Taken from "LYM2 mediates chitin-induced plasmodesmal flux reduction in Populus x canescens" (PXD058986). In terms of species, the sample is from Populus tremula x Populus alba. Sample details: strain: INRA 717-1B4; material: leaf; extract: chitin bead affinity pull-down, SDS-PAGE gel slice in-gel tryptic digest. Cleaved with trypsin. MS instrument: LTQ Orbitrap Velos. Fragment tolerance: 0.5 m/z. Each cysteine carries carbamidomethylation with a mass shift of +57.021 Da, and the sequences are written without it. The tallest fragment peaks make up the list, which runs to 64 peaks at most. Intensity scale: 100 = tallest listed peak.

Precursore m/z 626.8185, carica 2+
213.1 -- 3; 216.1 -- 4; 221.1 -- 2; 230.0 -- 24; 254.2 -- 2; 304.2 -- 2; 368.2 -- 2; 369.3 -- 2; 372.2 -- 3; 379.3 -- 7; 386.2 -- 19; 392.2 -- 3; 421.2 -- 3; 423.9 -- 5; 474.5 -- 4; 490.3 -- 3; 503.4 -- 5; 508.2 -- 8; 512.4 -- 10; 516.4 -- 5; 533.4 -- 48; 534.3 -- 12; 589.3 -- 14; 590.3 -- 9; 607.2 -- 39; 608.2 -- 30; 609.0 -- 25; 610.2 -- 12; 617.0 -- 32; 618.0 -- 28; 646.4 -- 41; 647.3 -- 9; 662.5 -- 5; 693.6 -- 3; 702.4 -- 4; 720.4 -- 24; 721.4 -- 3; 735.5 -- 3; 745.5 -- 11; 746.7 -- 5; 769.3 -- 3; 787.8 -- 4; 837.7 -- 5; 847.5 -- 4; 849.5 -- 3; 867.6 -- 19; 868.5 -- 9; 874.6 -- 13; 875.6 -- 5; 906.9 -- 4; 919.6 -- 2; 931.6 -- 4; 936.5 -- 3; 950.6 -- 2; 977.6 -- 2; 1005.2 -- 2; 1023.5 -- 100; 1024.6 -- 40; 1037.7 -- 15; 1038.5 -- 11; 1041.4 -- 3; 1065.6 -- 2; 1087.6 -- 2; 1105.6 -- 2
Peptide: SQYEVIFRPN
P(correct): 99%
Alternatives: none in contention
Mass error: -1.9 ppm
Bond coverage: 7 of 9
Observed mass: 1251.622 Da
Peak annotations: {"y2-NH3": 213.1, "b2": 216.1, "y2": 230.0, "y3-H2O": 368.2, "y3-NH3": 369.3, "b3": 379.3, "y3": 386.2, "b4-H2O": 490.3, "b4": 508.2, "b8^2+": 512.4, "y4-NH3": 516.4, "y4": 533.4, "y4 13C": 534.3, "b5-H2O": 589.3, "b5": 607.2, "y5": 646.4, "y5 13C": 647.3, "b6-H2O": 702.4, "b6": 720.4, "b6 13C": 721.4, "y6": 745.5, "y6 13C": 746.7, "b7-H2O": 849.5, "b7": 867.6, "b7 13C": 868.5, "y7": 874.6, "y7 13C": 875.6, "b8": 1023.5, "b8 13C": 1024.6, "y8": 1037.7, "y8 13C": 1038.5}